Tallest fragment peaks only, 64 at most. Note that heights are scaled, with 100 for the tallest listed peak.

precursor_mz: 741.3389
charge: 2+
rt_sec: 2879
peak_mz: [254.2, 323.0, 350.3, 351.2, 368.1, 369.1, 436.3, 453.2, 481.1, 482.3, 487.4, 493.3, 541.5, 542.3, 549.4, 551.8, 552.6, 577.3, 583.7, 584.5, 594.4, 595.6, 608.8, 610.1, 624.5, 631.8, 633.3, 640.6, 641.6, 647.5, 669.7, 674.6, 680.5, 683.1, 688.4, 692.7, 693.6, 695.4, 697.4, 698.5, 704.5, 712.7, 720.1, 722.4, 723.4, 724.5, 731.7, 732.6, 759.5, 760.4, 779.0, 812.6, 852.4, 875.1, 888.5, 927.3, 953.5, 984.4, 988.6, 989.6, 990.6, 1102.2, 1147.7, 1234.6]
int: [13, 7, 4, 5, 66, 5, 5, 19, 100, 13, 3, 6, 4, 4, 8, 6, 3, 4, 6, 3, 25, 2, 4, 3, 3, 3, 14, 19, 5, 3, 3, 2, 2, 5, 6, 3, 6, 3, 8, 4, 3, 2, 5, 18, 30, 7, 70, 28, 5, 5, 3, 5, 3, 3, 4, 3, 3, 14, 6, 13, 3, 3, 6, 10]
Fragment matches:
- 350.3: y6++
- 812.6: y7
- 984.4: y9
- 1234.6: y11
- 481.1: y4-H2O or b4-NH3
Proposed sequence: C(+57.02)SSYGDLVTSQMK(+6.02)
How sure: confident
Modifications: carbamidomethylation on C1 and a heavy SILAC label on K13
Calculated monoisotopic mass: 1480.6633 Da
Mass error: -0.1 ppm
Explained intensity: 20%
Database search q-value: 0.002
Protein: ATP-dependent helicase FUN30 (FUN30, P31380)
Taxon: Saccharomyces cerevisiae
Measured neutral mass: 1480.663 Da
Order not shown by the fragments: C1-S2, S3-Y4, G5-D6, V8-K13

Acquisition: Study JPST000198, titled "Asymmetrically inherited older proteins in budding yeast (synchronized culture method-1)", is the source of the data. Species of origin: Saccharomyces cerevisiae. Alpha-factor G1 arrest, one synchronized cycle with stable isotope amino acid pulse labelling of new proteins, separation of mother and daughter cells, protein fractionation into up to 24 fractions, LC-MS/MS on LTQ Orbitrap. The sample: material: daughter cells; treatment: alpha-factor synchronization; time: one cell cycle after G1 release; fraction: fraction 8. Proteolysis: trypsin. Acquired on LTQ Orbitrap. The fragment scans are low resolution (about ±0.5 m/z).